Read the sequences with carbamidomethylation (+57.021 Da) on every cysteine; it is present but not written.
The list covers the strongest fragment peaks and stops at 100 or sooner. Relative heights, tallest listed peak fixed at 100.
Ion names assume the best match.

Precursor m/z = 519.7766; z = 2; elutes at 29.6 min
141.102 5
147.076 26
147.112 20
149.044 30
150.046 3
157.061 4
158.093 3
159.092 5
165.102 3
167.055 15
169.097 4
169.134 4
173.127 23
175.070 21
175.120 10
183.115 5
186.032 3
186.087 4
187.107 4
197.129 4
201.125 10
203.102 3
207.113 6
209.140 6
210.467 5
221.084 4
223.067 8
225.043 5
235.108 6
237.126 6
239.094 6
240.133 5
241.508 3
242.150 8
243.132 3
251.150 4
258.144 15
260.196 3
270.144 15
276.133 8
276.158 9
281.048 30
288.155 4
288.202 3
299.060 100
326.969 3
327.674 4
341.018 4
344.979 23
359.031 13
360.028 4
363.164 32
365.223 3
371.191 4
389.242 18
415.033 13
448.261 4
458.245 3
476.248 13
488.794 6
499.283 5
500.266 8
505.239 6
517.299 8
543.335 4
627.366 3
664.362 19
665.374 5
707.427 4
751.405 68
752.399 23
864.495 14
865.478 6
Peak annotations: 147.112 = y1, 276.158 = y2, 389.242 = y3, 517.299 = y4, 664.362 = y5, 751.405 = y6, 864.495 = y7, 175.070 = b2, 288.155 = b3, 258.144 = y2-H2O, 499.283 = y4-H2O, 500.266 = y4-NH3, 157.061 = b2-H2O, 270.144 = b3-H2O, 147.076 = a2, 363.164 = internal SFQ, 371.191 = internal QIE, 476.248 = internal ISFQ
Proposed peptide: SSISFQIEK
ID confidence: confident, 99%
PTMs: none
Molecular formula: C46H75N11O16
Calculated mass: 1037.5393 Da
Error: -0.7 ppm
Backbone bonds with an ion: 7 of 8
Source protein: Semenogelin-2 (SEMG2, Q02383)
Location: 492-500
Observed mass: 1037.539 Da
Specificity: one end was not made by the enzyme
Residues whose order the peaks leave open: none

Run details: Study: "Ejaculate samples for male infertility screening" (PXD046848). The specimen is from Homo sapiens. enzyme=trypsin. Instrument of acquisition: Q Exactive HF.